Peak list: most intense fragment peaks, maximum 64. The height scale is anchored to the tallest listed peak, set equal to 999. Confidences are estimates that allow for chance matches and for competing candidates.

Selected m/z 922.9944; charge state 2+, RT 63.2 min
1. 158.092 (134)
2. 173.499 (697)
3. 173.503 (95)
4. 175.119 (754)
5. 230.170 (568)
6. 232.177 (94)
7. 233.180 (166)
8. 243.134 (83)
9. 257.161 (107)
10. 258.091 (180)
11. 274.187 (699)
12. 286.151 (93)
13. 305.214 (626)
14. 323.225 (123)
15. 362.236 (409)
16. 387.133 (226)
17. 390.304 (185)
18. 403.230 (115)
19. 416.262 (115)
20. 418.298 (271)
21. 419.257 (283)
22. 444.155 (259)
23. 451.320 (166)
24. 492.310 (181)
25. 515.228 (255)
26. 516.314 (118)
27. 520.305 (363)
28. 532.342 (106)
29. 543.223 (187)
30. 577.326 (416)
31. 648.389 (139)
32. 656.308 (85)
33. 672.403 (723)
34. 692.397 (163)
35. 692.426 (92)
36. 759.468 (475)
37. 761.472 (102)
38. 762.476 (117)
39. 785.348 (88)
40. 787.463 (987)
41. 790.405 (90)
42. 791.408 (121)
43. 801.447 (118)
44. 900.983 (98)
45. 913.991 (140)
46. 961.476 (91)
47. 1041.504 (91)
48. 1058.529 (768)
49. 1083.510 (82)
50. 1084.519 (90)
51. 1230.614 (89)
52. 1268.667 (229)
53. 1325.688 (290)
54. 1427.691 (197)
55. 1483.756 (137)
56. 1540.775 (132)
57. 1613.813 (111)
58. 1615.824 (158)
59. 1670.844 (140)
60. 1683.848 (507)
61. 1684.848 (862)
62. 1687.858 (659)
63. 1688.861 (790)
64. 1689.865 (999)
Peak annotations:
| m/z | ion |
|---|---|
| 787.463 | b6 |
| 1058.529 | y9 |
| 175.119 | y1 |
| 672.403 | y6 |
| 274.187 | y2 |
| 305.214 | tag ion |
| 759.468 | a6 |
| 577.326 | b4 |
| 362.236 | b1 |
| 520.305 | b3 |
| 1325.688 | y12 |
| 419.257 | b2 |
| 444.155 | internal PC(cam)EG |
| 1268.667 | y11 |
| 387.133 | internal PC(cam)E |
| 543.223 | internal PC(cam)EGV |
| 492.310 | a3 |
| 258.091 | internal PC(cam) |
| 913.991 | precursor-H2O^2 |
| 1483.756 | y14 |
| 158.092 | y1-NH3 |
| 516.314 | y4 |
| 801.447 | y7 |
| 403.230 | y3 |
| 257.161 | y2-NH3 |
| 961.476 | y8 |
| 1041.504 | y9-NH3 |
| 1230.614 | b10 |
| 656.308 | internal PC(cam)EGVL |
| 243.134 | internal LE |
Likeliest peptide: (tmtpro)-GGTGPLPC(cam)EGVLEVR (0.99)
Modifications: a TMTpro tag on the N-terminus and carbamidomethylation on C8
Formula: C73[13C]7H134N20[15N]2O25S
Precursor error: -2.4 ppm
Explained intensity: 52%
Cleavages seen: 13 of 14
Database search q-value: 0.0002
Source protein: RalA-binding protein 1 (Ralbp1, Q62796)
Species: Rattus norvegicus
Probable co-eluting peptide: (tmtpro)-ITEIYEGTSEIQR (2+), giving y3 416.262, b3 648.389, b4 761.472, y7 790.405

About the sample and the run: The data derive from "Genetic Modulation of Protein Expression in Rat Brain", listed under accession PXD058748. Sample origin: Rattus norvegicus. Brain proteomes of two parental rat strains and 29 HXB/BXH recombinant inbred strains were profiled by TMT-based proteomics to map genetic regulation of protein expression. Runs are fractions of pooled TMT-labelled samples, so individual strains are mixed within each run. Sample details: material: whole brain. The protein sample was treated with trypsin for digestion. Fragmentation: HCD; instrument: Orbitrap Fusion.